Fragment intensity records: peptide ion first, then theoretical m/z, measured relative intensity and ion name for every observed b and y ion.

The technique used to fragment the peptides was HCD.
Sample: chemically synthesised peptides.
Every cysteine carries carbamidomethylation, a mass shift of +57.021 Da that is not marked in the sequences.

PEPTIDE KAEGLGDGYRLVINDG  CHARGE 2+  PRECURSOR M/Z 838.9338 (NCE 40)
191.066	8	y2
200.139	28	b2
305.109	13	y3
329.182	19	b3
386.203	9	b4
418.193	5	y4
499.287	11	b5
524.265	20	b10++
580.807	7	b11++
630.341	8	b12++
630.346	8	y6
671.336	8	b7
728.357	3	b8
786.447	9	y7
891.421	4	b9
949.510	7	y8
1006.532	100	y9
1047.522	5	b10
1121.559	11	y10
1160.606	6	b11
1178.580	42	y11
1259.674	3	b12
1291.664	7	y12
1348.686	23	y13
1477.728	7	y14

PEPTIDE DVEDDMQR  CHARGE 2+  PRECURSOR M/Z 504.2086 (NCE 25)
175.119	6	y1
215.103	38	b2
303.178	7	y2
344.145	5	b3
397.161	4	y6++
434.218	6	y3
446.695	2	y7++
459.172	1	b4
549.245	10	y4
574.199	1	b5
664.272	33	y5
793.315	100	y6

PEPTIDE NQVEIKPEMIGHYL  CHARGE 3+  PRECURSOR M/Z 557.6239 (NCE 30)
132.102	36	y1
243.109	100	b2
295.165	39	y2
301.668	5	y5++
342.177	21	b3
432.224	14	y3
471.220	14	b4
480.236	33	y8++
489.246	36	y4
544.284	40	y9++
600.826	19	y10++
602.330	21	y5
665.347	53	y11++
688.853	5	b12++
714.881	70	y12++
733.370	13	y6
959.466	90	y8
1087.560	8	y9
1200.645	4	y10

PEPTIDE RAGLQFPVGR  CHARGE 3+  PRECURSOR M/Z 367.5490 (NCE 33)
175.119	20	y1
214.634	15	y4++
228.146	1	b2
232.140	13	y2
285.167	23	b3
288.169	1	y5++
331.209	27	y3
398.251	47	b4
428.262	100	y4
526.310	59	b5
575.330	16	y5
673.378	3	b6

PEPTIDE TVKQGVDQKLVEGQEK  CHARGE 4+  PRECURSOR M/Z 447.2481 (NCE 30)
147.113	57	y1
201.123	49	b2
276.155	13	y2
461.235	71	y4
465.766	18	y8++
514.298	28	b5
529.290	91	y14+++
549.319	19	b10++
562.312	27	y15+++
587.309	74	y10++
590.278	100	y5
665.354	32	y12++
689.346	85	y6
729.383	13	y13++
802.430	72	y7
930.525	18	y8

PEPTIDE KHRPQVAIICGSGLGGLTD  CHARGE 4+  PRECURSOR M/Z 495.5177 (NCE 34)
134.045	97	y1
235.092	56	y2
266.161	2	b2
324.190	1	b5++
348.177	2	y3
373.725	2	b6++
409.243	29	b7++
422.262	2	b3
465.785	100	b8++
468.922	2	b13+++
522.327	52	b9++
525.624	2	b15+++
582.326	8	b17+++
602.343	13	b10++
630.853	14	b11++
647.374	2	b5
702.880	44	b13++
746.442	4	b6
759.422	5	b14++
776.378	3	y9
787.933	5	b15++
816.444	23	b16++
930.563	10	b8
1043.647	5	b9

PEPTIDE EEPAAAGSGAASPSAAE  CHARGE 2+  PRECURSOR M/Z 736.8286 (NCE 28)
148.060	37	y1
219.098	51	y2
259.092	17	b2
290.135	9	y3
356.145	4	b3
377.167	5	y4
427.182	8	b4
474.219	100	y5
498.219	19	b5
561.251	43	y6
569.257	27	b6
626.278	8	b7
632.289	6	y7
703.326	3	y8
713.310	13	b8
760.347	7	y9
770.332	6	b9
841.369	16	b10
847.379	4	y10
904.401	9	y11
912.406	30	b11
975.438	9	y12
999.438	39	b12
1046.475	4	y13
1183.523	3	b14
1254.560	7	b15
1325.597	2	b16

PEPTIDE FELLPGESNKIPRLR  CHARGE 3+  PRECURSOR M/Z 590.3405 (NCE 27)
175.119	1	y1
277.118	21	b2
288.203	1	y2
390.202	21	b3
448.793	1	y7++
492.309	1	y8++
503.286	3	b4
541.357	1	y4
556.830	1	y9++
585.341	3	y10++
633.867	100	y11++
654.441	1	y5
690.410	14	y12++
746.952	22	y13++
811.473	3	y14++

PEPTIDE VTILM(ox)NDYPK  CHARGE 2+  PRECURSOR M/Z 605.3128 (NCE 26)
147.113	10	y1
201.123	38	b2
244.166	31	y2
314.207	7	b3
407.229	10	y3
427.292	7	b4
448.713	13	y7++
505.255	38	y8++
522.256	2	y4
555.779	19	y9++
636.299	19	y5
783.334	55	y6
803.397	4	b7
896.418	100	y7
966.460	4	b8
1009.502	71	y8
1110.550	21	y9

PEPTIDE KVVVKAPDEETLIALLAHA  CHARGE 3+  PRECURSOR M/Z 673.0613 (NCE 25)
227.114	31	y2
228.171	17	b2
298.151	22	y3
327.239	13	b3
354.724	7	y7++
411.235	21	y4
419.263	12	b8++
426.307	22	b4
483.785	11	b9++
524.319	40	y5
548.306	20	b10++
595.356	88	y6
598.830	38	b11++
625.440	7	b6
655.372	100	b12++
696.872	12	y13++
708.440	80	y7
711.914	70	b13++
732.391	9	y14++
747.432	41	b14++
796.438	10	y15++
803.974	21	b15++
821.524	23	y8
845.972	16	y16++
860.516	19	b16++
895.507	67	y17++
922.572	13	y9
945.041	58	y18++

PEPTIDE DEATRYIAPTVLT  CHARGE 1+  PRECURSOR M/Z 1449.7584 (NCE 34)
233.150	2	y2
245.077	14	b2
316.114	23	b3
332.218	2	y3
417.162	18	b4
530.318	44	y5
573.263	61	b5
601.356	21	y6
736.326	20	b6
849.410	23	b7
920.447	39	b8
1017.500	1	b9
1033.604	9	y9
1118.548	8	b10
1134.652	5	y10
1205.689	53	y11
1217.616	13	b11
1330.700	34	b12
1334.731	100	y12

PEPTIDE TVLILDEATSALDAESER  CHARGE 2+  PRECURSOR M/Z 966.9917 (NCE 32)
175.119	14	y1
201.123	72	b2
314.207	100	b3
427.292	28	b4
591.273	32	y5
706.300	11	y6
819.384	18	y7
890.421	26	y8
977.453	35	y9
1078.501	49	y10
1149.538	34	y11
1278.581	31	y12
1393.608	60	y13
1506.692	50	y14

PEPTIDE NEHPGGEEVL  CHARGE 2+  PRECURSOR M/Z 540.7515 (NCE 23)
132.102	37	y1
231.170	16	y2
244.093	2	b2
360.213	1	y3
381.152	5	b3
425.670	24	b8++
475.204	26	b9++
700.351	3	y7
721.290	6	b7
837.410	3	y8
850.333	100	b8
949.401	73	b9

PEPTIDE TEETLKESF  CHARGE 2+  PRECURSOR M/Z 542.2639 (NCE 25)
166.086	23	y1
231.098	95	b2
253.118	12	y2
360.140	17	b3
362.697	1	y6++
382.161	2	y3
416.208	1	b7++
427.219	3	y7++
459.724	5	b8++
461.188	7	b4
491.740	3	y8++
510.256	23	y4
574.272	4	b5
623.340	18	y5
702.367	1	b6
724.388	36	y6
831.409	11	b7
853.430	100	y7
918.441	15	b8
982.473	5	y8